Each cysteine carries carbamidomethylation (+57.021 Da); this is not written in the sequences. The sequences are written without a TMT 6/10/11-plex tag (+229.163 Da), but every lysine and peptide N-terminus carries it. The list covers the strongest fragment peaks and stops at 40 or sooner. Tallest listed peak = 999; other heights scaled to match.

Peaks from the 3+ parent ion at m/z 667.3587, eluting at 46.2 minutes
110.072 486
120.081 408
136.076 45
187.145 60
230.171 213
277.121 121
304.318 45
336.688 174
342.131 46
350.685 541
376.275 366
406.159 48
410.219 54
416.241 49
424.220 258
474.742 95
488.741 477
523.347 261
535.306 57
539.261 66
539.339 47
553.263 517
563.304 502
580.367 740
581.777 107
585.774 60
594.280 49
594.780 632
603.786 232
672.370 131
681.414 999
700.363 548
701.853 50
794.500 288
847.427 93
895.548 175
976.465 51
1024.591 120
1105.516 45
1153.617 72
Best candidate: EGFHFEETLTGFK
Confidence: very strong
Mods: only the fixed ones
Calculated monoisotopic mass: 1999.0457 Da
Matched intensity: 89%
Source protein: Phosphoglucomutase 2 (Pgm2, F7FLB2)
Position in protein: 422-434
Species: Rattus norvegicus
Order taken from the database: E1-F3
Annotated peaks:
110.072: imm(H)
120.081: imm(F)
230.171: whole tag
277.121: internal-FE
350.685: b4^2
376.275: y1
406.159: internal-FEE
424.220: b5^2
488.741: b6^2
523.347: y2
535.306: a3
553.263: b7^2
563.304: b3
580.367: y3
594.780: b8-H2O^2
603.786: b8^2
672.370: a4
681.414: y4
700.363: b4
701.853: b10-H2O^2
794.500: y5
847.427: b5
895.548: y6
1024.591: y7
1105.516: b7

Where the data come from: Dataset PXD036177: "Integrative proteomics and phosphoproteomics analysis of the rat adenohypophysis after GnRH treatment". The sample material stems from Rattus norvegicus. The protein sample was treated with trypsin for digestion. MS/MS on Q Exactive HF, fragmentation by HCD.